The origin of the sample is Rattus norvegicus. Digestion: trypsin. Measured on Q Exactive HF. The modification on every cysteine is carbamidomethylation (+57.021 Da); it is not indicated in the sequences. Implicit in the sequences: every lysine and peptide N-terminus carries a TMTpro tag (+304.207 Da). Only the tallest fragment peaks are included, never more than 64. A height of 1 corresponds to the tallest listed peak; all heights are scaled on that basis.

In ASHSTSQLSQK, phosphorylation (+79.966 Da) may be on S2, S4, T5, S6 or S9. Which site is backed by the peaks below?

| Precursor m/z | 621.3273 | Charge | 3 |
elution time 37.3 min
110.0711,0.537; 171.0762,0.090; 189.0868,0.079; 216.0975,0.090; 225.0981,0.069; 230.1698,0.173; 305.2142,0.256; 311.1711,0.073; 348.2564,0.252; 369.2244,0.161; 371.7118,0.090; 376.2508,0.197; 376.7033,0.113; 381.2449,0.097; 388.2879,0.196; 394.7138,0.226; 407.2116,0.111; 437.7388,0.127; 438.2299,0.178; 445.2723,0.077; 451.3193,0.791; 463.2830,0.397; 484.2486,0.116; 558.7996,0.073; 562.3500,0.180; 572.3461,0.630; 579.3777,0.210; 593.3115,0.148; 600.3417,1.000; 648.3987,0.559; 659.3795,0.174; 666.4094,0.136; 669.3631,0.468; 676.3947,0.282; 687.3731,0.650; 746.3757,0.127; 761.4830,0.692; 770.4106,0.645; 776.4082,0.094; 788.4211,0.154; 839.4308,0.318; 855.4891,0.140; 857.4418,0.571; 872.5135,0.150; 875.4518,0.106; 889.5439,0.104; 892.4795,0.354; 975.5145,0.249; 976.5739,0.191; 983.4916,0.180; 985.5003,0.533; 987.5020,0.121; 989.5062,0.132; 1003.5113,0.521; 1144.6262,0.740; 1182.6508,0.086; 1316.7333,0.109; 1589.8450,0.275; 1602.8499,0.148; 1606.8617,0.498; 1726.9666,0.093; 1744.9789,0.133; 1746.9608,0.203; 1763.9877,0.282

The modification lies on S9, hence ASHSTSQLS[+79.9663]QK. There is a fit between b6^2 at 438.2299, y3 at 746.3757 and b7 at 1003.5113 and S9, and none between b6^2 at 438.2299, y3 at 746.3757 and b7 at 1003.5113 and S6. With the modification on S9 there is a fit to b5^2 at 394.7138, b6^2 at 438.2299 and b7 at 1003.5113; with it on T5 there is not. Looking at b5^2 at 394.7138, b4 at 687.3731 and b7 at 1003.5113, the match is with S9, not with S4.

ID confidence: confident
Peak annotations:
* 600.34 = b3
* 451.32 = y1
* 761.48 = y4-H3PO4
* 687.37 = b4
* 770.41 = b5-H2O
* 572.35 = a3
* 857.44 = b6-H2O
* 648.40 = y3-H3PO4
* 110.07 = Imm-H
* 985.50 = b7-H2O
* 1003.51 = b7
* 669.36 = b4-H2O
* 463.28 = b2
* 305.21 = tag ion
* 348.26 = a1
* 975.51 = a7
* 394.71 = b5^2
* 579.38 = y2
* 376.25 = b1
* 976.57 = y6-H3PO4
* 562.35 = y2-NH3
* 438.23 = b6^2
* 659.38 = a4
* 788.42 = b5
* 593.31 = b9-H3PO4^2
* 746.38 = y3
* 875.45 = b6
* 889.54 = y5-H3PO4
* 381.24 = y4-H3PO4^2
* 216.10 = internal SQ
* 171.08 = internal ST-H2O
* 189.09 = internal ST
* 445.27 = b2-H2O
* 558.80 = b8^2
* 225.10 = internal SH